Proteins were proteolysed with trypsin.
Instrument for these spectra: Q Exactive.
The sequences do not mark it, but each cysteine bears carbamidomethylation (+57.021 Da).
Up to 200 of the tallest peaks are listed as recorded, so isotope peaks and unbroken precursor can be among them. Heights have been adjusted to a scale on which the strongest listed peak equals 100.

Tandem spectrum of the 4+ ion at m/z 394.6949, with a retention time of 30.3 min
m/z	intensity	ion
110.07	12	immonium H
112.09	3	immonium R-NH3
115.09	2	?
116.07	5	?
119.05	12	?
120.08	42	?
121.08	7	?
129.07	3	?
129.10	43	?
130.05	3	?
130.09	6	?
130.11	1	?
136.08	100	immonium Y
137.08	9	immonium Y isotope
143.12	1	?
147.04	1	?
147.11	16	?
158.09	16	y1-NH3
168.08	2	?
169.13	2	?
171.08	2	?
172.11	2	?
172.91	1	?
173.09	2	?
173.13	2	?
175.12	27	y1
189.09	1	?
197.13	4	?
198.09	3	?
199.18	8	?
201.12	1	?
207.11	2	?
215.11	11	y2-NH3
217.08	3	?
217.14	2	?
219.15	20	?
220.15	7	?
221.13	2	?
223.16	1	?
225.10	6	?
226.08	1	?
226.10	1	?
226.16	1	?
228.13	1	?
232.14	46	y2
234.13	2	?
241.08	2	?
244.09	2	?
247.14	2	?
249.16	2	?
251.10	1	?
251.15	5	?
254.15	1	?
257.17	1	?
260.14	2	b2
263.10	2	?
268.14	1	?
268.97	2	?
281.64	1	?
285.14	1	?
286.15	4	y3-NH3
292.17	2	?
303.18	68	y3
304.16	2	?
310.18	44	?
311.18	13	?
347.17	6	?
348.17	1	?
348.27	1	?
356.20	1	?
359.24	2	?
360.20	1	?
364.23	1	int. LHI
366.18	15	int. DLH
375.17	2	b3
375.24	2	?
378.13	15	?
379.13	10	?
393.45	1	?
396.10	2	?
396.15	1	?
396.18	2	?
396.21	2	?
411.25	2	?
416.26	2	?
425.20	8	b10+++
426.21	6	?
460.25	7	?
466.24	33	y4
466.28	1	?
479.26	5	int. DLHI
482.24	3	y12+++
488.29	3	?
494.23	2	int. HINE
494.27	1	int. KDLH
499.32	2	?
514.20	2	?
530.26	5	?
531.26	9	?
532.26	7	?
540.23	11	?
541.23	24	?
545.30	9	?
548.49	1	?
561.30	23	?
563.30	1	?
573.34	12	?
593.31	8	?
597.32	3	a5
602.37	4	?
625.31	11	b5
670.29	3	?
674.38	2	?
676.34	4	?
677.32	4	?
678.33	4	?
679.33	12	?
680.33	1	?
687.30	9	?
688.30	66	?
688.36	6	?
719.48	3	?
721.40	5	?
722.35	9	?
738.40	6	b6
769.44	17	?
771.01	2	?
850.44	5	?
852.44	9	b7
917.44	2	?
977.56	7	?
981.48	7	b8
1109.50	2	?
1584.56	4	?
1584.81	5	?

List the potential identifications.
MKDLHINEEYAGR - 99%
Probable second peptide in the scan: TDLIDGR/2 at m/z 395.21, with b2 at 217.08, y3 at 347.17, y4 at 460.25, y5 at 573.34, y6 at 688.36